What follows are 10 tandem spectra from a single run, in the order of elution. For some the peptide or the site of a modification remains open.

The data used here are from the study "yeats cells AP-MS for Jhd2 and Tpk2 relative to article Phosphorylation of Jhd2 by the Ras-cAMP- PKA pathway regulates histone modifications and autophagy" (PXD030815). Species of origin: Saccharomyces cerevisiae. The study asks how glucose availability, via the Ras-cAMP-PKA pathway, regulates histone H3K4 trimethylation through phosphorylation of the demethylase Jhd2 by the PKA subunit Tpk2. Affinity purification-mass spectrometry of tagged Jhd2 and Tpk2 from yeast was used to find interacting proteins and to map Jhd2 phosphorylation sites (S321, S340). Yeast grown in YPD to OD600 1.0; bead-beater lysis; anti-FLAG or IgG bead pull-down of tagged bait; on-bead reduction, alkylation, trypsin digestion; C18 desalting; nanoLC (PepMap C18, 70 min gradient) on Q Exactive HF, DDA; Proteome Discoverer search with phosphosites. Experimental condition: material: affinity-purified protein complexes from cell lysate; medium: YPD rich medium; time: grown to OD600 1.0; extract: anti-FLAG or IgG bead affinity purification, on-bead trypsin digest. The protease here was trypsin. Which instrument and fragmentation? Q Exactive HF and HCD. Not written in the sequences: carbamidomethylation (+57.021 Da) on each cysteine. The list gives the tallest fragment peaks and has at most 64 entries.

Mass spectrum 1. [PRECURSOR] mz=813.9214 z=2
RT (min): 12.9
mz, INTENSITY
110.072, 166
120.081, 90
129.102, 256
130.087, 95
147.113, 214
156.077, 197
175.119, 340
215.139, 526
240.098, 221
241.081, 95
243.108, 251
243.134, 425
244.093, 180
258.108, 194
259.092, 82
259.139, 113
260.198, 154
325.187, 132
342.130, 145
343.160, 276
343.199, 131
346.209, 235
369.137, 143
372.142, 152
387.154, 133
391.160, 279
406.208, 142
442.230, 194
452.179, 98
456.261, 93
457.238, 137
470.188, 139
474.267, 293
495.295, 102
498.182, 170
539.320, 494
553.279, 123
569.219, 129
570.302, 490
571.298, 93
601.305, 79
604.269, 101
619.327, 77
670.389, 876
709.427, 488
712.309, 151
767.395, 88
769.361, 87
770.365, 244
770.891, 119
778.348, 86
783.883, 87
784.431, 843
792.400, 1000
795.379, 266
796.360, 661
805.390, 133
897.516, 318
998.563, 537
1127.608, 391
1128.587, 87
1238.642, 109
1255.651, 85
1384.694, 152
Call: IEEQETINPVQAQK, near certain, 99%
Calculated mass: 1625.8261 Da; Intensity explained: 38%; Bond coverage: 9 of 13; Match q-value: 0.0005
Explained peaks:
* 129.102 = y1-H2O
* 130.087 = y1-NH3
* 147.113 = y1
* 215.139 = a2
* 243.134 = b2
* 325.187 = int. INP
* 346.209 = y3
* 387.154 = int. EEQ
* 457.238 = y4-NH3
* 474.267 = y4
* 619.327 = y11-H2O++
* 670.389 = y6
* 712.309 = b6-H2O
* 784.431 = y7
* 897.516 = y8
* 998.563 = y9
* 1127.608 = y10
* 1238.642 = y11-NH3

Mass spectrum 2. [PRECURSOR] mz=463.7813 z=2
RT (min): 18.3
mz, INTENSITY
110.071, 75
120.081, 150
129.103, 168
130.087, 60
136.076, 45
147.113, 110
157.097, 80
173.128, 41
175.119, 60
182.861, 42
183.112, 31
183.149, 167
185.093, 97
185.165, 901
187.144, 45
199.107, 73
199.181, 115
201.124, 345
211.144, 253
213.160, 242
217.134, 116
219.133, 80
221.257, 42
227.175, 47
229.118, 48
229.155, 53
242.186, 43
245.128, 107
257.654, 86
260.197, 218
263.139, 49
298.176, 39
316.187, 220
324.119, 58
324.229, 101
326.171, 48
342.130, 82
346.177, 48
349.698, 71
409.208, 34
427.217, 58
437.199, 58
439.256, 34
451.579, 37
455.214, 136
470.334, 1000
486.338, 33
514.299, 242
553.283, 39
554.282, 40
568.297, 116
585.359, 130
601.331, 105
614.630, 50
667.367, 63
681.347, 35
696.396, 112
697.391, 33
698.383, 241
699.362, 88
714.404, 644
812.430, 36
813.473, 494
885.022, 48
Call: IVEDPLLK, near certain, 99%
Calculated mass: 925.5484 Da; Intensity explained: 66%; Bond coverage: 7 of 7; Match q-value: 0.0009
Explained peaks:
* 129.103 = y1-H2O
* 130.087 = y1-NH3
* 147.113 = y1
* 183.149 = int. PL-CO
* 185.165 = a2
* 199.181 = int. LL-CO
* 201.124 = int. VE-CO
* 211.144 = int. PL
* 213.160 = b2
* 227.175 = int. LL
* 229.118 = int. VE
* 242.186 = y2-H2O
* 260.197 = y2
* 324.119 = int. EDP-H2O
* 324.229 = int. PLL
* 326.171 = int. DPL
* 342.130 = int. EDP
* 439.256 = int. DPLL
* 455.214 = int. EDPL
* 470.334 = y4
* 554.282 = b5
* 585.359 = y5
* 667.367 = b6
* 696.396 = y6-H2O
* 714.404 = y6
* 813.473 = y7

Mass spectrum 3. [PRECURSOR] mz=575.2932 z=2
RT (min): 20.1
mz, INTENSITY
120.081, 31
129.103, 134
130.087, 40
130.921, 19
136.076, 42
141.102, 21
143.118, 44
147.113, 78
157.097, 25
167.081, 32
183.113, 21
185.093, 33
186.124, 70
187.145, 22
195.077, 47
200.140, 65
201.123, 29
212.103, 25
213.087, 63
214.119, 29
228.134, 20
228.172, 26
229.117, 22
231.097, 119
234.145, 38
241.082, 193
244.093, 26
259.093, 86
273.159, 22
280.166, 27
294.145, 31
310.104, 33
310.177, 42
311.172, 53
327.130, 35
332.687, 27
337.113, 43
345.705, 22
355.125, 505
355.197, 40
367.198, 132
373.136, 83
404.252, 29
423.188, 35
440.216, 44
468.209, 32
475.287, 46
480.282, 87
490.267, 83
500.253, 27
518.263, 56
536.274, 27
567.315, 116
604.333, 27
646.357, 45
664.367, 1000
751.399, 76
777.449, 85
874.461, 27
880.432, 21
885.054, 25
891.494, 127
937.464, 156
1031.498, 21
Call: EENLPSLGYK, near certain, 99%
Calculated mass: 1148.5714 Da; Intensity explained: 71%; Bond coverage: 8 of 9; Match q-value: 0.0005
Explained peaks:
* 129.103 = y1-H2O
* 130.087 = y1-NH3
* 136.076 = imm Y
* 147.113 = y1
* 157.097 = int. PS-CO
* 167.081 = int. PS-H2O
* 183.113 = int. SL-H2O
* 185.093 = int. PS
* 200.140 = int. NL-CO
* 201.123 = int. SL
* 228.134 = int. NL
* 231.097 = a2
* 241.082 = b2-H2O
* 244.093 = int. EN
* 259.093 = b2
* 310.177 = y2
* 332.687 = y6++
* 355.125 = b3-H2O
* 355.197 = int. PSLG
* 367.198 = y3
* 373.136 = b3
* 468.209 = b4-H2O
* 480.282 = y4
* 518.263 = int. PSLGY
* 567.315 = y5
* 646.357 = y6-H2O
* 664.367 = y6
* 777.449 = y7
* 874.461 = y8-NH3
* 891.494 = y8

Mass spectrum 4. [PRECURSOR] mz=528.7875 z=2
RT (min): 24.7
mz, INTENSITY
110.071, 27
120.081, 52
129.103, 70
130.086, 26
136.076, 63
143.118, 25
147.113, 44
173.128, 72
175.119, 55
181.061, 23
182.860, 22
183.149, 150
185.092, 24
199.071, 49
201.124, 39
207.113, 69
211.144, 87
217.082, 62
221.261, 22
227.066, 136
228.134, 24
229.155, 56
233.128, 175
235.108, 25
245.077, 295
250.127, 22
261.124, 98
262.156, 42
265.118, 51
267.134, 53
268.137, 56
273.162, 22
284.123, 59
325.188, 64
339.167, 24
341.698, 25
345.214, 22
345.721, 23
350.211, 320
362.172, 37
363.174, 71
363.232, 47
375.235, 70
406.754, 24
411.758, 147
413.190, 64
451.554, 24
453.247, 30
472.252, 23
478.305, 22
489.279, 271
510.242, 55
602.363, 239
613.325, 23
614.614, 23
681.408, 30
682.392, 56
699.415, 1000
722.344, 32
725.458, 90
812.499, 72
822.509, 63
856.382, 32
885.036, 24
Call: EDLPLNLSR, near certain, 99%
Calculated mass: 1055.5611 Da; Intensity explained: 61%; Bond coverage: 6 of 8; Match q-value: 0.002
Explained peaks:
* 173.128 = int. LS-CO
* 175.119 = y1
* 183.149 = int. LP-CO
* 201.124 = int. LS
* 211.144 = int. LP
* 217.082 = a2
* 227.066 = b2-H2O
* 228.134 = int. LN
* 245.077 = b2
* 325.188 = int. PLN
* 341.698 = y6-NH3++
* 350.211 = y6++
* 375.235 = y3
* 406.754 = y7++
* 472.252 = y4-NH3
* 489.279 = y4
* 602.363 = y5
* 681.408 = y6-H2O
* 682.392 = y6-NH3
* 699.415 = y6
* 812.499 = y7

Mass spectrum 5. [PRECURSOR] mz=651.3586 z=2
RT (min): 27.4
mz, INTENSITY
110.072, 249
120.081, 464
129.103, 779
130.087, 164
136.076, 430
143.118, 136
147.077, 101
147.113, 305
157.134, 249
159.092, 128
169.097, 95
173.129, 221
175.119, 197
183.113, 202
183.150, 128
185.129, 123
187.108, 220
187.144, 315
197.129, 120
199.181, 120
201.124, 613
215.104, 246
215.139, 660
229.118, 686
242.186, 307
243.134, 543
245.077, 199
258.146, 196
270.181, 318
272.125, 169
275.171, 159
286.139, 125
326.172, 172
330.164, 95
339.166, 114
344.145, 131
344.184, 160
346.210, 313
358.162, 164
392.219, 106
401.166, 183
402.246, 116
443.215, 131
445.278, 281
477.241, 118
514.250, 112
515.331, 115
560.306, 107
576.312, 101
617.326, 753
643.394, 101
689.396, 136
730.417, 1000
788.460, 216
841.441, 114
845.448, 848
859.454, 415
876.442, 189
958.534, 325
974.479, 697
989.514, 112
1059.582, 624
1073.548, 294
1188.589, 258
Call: LETLDSQLNLR, near certain, 99%
Calculated mass: 1300.6987 Da; Intensity explained: 28%; Bond coverage: 8 of 10; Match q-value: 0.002
Explained peaks:
* 175.119 = y1
* 215.139 = a2
* 243.134 = b2
* 326.172 = b3-H2O
* 330.164 = int. TLD
* 344.184 = b3
* 402.246 = y3
* 515.331 = y4
* 643.394 = y5
* 730.417 = y6
* 845.448 = y7
* 958.534 = y8
* 1059.582 = y9

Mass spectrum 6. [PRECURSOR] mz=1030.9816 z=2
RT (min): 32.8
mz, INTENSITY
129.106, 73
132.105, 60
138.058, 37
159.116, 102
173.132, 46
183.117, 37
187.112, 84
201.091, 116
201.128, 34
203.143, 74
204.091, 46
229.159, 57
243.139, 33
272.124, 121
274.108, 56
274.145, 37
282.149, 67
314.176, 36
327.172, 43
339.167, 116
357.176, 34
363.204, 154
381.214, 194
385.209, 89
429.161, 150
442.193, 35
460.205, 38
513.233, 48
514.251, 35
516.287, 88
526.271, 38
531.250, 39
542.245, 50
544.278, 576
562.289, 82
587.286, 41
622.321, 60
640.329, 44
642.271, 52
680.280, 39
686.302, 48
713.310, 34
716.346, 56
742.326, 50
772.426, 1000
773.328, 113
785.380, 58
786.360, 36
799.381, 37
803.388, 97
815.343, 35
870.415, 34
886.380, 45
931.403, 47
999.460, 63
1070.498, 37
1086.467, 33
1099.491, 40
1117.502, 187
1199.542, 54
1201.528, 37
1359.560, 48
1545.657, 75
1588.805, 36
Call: SVSADAEAEKEPTDDIAEAL, very likely, 90%
Calculated mass: 2059.9433 Da; Intensity explained: 16%; Bond coverage: 5 of 19; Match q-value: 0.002
Explained peaks:
* 274.145 = b3
* 314.176 = y3-H2O
* 327.172 = b4-H2O
* 385.209 = y4-H2O
* 442.193 = b5-H2O
* 460.205 = b5
* 513.233 = b6-H2O
* 531.250 = b6
* 642.271 = b7-H2O
* 713.310 = b8-H2O
* 773.328 = b15++
* 1099.491 = b11-H2O
* 1117.502 = b11
* 1545.657 = b15

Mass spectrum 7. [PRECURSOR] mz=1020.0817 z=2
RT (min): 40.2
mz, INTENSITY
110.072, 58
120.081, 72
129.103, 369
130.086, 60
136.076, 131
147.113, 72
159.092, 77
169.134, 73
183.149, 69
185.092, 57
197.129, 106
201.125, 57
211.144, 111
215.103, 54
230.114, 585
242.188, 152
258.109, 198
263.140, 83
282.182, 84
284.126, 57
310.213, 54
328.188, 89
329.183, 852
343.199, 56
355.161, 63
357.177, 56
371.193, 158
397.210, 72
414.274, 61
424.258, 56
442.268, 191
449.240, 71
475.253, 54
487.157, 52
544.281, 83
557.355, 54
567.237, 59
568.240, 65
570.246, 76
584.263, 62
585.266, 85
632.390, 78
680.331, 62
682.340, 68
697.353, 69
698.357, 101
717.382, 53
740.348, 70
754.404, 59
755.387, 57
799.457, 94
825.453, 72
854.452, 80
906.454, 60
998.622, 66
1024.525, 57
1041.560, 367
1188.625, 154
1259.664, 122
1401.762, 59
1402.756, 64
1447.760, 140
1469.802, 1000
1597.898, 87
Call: TQVLKPIAFPGGLLEDNVK, near certain, 99%
Calculated mass: 2038.1463 Da; Intensity explained: 60%; Bond coverage: 10 of 18; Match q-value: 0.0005
Explained peaks:
* 120.081 = imm F
* 129.103 = y1-H2O
* 130.086 = y1-NH3
* 147.113 = y1
* 183.149 = int. PI-CO
* 211.144 = int. PI
* 230.114 = b2
* 242.188 = int. LK
* 282.182 = int. PIA
* 329.183 = b3
* 343.199 = y3-NH3
* 414.274 = a4
* 424.258 = b4-H2O
* 442.268 = b4
* 475.253 = y4
* 717.382 = y6
* 799.457 = y15++
* 1024.525 = y10-NH3
* 1041.560 = y10
* 1188.625 = y11
* 1259.664 = y12
* 1469.802 = y14
* 1597.898 = y15

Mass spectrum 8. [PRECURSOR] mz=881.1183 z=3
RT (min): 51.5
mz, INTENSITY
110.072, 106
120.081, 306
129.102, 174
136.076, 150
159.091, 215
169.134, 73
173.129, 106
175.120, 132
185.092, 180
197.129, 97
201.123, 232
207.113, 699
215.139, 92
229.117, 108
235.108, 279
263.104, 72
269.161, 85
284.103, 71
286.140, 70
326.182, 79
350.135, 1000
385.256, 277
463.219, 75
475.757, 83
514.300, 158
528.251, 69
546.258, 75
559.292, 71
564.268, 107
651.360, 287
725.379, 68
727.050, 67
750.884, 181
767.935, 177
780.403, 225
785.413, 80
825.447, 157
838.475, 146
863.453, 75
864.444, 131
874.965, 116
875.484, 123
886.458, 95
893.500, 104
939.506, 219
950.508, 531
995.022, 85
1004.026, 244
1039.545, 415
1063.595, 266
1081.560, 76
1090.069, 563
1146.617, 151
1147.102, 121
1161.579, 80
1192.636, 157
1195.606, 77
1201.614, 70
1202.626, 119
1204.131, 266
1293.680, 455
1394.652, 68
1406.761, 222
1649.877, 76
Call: SFDLTAEEVDKITELGLEHEPLR, near certain, 99%
Calculated mass: 2640.3283 Da; Intensity explained: 76%; Bond coverage: 18 of 22; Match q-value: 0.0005
Explained peaks:
* 110.072 = imm H
* 120.081 = imm F
* 175.120 = y1
* 197.129 = int. LT-H2O
* 201.123 = int. DL-CO
* 207.113 = a2
* 215.139 = int. LT
* 229.117 = int. DL
* 235.108 = b2
* 263.104 = int. FD
* 326.182 = y5++
* 350.135 = b3
* 385.256 = y3
* 463.219 = b4
* 475.757 = y8++
* 514.300 = y4
* 546.258 = b5-H2O
* 564.268 = b5
* 651.360 = y5
* 767.935 = y13++
* 780.403 = y6
* 825.447 = y14++
* 875.484 = y7-H2O
* 939.506 = y16++
* 950.508 = y8
* 995.022 = y17-H2O++
* 1004.026 = y17++
* 1039.545 = y18++
* 1063.595 = y9
* 1081.560 = y19-NH3++
* 1090.069 = y19++
* 1146.617 = y20++
* 1192.636 = y10
* 1195.606 = y21-NH3++
* 1204.131 = y21++
* 1293.680 = y11
* 1406.761 = y12
* 1649.877 = y14

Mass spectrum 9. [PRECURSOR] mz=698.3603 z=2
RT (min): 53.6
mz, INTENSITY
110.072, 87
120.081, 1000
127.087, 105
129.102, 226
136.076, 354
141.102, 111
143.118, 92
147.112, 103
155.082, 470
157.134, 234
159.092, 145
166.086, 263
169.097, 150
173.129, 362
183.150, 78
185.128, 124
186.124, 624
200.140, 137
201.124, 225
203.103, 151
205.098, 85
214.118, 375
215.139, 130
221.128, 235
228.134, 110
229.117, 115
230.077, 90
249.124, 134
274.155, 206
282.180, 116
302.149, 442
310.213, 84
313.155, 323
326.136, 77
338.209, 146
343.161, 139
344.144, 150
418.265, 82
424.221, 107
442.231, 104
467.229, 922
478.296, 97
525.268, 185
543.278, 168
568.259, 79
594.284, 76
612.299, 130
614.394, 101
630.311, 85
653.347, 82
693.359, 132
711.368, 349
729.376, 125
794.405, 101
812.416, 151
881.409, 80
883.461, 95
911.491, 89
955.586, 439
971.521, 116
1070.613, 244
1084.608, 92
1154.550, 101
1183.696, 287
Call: TVPGSSLTSVPGFF, likely, 80% or other, long shot, 20%
Explained peaks:
* 120.081 = imm F
* 166.086 = y1
* 173.129 = a2
* 201.124 = b2
* 302.149 = int. PGF
* 313.155 = y2
* 424.221 = b5-H2O
* 442.231 = b5
* 467.229 = y4
* 543.278 = int. PGSSLT
* 812.416 = b9-H2O
* 911.491 = b10-H2O

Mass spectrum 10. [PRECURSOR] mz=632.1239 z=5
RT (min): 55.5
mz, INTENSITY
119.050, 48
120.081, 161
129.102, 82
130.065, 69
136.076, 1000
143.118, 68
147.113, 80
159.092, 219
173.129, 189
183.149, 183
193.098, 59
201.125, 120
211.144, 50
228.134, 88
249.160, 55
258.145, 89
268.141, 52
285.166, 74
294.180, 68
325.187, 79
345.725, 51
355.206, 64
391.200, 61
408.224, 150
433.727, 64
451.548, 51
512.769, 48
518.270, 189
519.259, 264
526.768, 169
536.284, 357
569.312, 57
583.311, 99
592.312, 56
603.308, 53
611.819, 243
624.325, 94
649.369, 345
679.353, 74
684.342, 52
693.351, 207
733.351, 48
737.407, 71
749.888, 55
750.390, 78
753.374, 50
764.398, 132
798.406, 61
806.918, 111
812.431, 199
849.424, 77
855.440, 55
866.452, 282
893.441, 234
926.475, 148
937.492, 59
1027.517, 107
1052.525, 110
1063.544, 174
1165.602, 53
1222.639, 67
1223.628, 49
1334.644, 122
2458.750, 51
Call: QRPGQGLEWIGYINPGNGYINYNEKFK via the M+1 peak, likely, 75% or QRPGQGLEWIGYINPGN[+0.9840]GYINYNEKFK, long shot, 10% or other, long shot, 15%
The 1 Da shift has two readings: isotope or deamidation.
Explained peaks for the first candidate:
* 120.081 = imm F
* 129.102 = y1-H2O
* 136.076 = imm Y
* 147.113 = y1
* 159.092 = imm W
* 228.134 = int. IN
* 258.145 = int. EK
* 268.141 = b2-NH3
* 285.166 = b2
* 294.180 = y2
* 325.187 = int. INP
* 391.200 = int. YIN
* 433.727 = b8++
* 519.259 = int. NEKF
* 526.768 = b9++
* 583.311 = b10++
* 603.308 = b11-NH3++
* 611.819 = b11++
* 624.325 = b6
* 684.342 = b12-H2O++
* 693.351 = b12++
* 737.407 = b7
* 749.888 = b13++
* 750.390 = b13++ isotope
* 798.406 = b14-NH3++
* 806.918 = b14++
* 849.424 = b8-NH3
* 855.440 = b15++
* 866.452 = b8
* 1052.525 = b9
* 1165.602 = b10
* 1222.639 = b11